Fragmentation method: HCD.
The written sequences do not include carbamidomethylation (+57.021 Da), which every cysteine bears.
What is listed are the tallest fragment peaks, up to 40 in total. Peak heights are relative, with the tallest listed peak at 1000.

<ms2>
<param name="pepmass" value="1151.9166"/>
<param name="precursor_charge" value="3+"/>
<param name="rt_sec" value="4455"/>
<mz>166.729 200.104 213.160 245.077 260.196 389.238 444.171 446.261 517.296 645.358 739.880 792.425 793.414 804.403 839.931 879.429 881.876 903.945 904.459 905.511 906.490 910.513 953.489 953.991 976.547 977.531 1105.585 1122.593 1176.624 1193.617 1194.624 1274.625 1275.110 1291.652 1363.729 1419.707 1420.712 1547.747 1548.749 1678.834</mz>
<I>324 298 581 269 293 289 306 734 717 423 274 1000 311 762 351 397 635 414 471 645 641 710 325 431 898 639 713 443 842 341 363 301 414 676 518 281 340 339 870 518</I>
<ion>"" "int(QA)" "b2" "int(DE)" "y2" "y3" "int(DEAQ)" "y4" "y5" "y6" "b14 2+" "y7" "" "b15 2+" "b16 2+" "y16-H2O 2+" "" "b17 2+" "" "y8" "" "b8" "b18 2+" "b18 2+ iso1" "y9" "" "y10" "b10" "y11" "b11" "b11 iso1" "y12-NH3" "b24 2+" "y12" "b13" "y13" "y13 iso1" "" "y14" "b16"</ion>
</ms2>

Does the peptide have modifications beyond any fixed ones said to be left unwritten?
Yes: deamidation on Q23.

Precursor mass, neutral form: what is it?
Neutral mass = 3 × (m/z − 1.00728) = 3452.728 Da.

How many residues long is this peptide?
Peptide length = 32 residues.

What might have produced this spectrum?
VLLQANRDPDAGIDEAQVEQDAQ[+0.9840]ALFQAGELK
Posterior probability: 0.98

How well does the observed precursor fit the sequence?
Expected m/z 1151.9093; deviation +6.4 ppm.

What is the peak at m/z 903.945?
m/z 903.945 is b17 2+: the first 17 residues (VLLQANRDPDAGIDEAQ), charge 2+.

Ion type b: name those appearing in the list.
b2, b8, b10, b11, b13, b14, b15, b16, b17, b18 and b24.

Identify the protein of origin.
Annexin A5 (ANXA5, P08758), residues 155 to 186.